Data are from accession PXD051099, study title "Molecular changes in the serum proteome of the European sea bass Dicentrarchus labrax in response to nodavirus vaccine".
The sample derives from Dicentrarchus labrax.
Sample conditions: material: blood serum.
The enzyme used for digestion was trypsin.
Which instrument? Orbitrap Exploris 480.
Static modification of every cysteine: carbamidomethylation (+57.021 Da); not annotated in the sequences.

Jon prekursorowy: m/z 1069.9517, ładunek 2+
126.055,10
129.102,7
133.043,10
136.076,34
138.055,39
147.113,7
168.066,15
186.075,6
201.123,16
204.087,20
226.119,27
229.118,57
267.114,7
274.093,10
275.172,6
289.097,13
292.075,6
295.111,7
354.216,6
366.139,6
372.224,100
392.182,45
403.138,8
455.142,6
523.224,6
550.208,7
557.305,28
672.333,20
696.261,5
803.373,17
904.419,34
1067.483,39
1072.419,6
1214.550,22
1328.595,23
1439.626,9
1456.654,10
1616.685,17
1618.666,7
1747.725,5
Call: VEYMCQNFYTMDGQPQK
Chance of being right: 0.99
Modifications: only the fixed ones | Elemental formula: C92H135N23O30S3 | Calculated mass: 2137.8907 Da | Error: -0.9 ppm | Bonds covered: 14 of 16 | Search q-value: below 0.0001
Peak labels: y1+ +K at 147.11; y2+ +Q at 275.17; y3+ +P at 372.22; y5+ +GQ at 557.31; y6+ +D at 672.33; y7+ +M at 803.37; y8+ +T at 904.42; y9+ +Y at 1067.48; y10+ +F at 1214.55; y11+ +N at 1328.60; y12+ +Q at 1456.65; y13+ +C at 1616.69; y14+ +M at 1747.73; b2+ +VE at 229.12; b3+ +Y at 392.18; b4+ +M at 523.22; b8+ at 1072.42; y1-H2O+ at 129.10; y3-H2O+ at 354.22; y12-NH3+ at 1439.63; a2+ at 201.12; int(QP) at 226.12; int(YM-CO) at 267.11; int(CQ) at 289.10; int(YM) at 295.11; int(CQN) at 403.14; int(YMC) at 455.14; int(CQNF) at 550.21; imm C(cam) at 133.04; imm Y at 136.08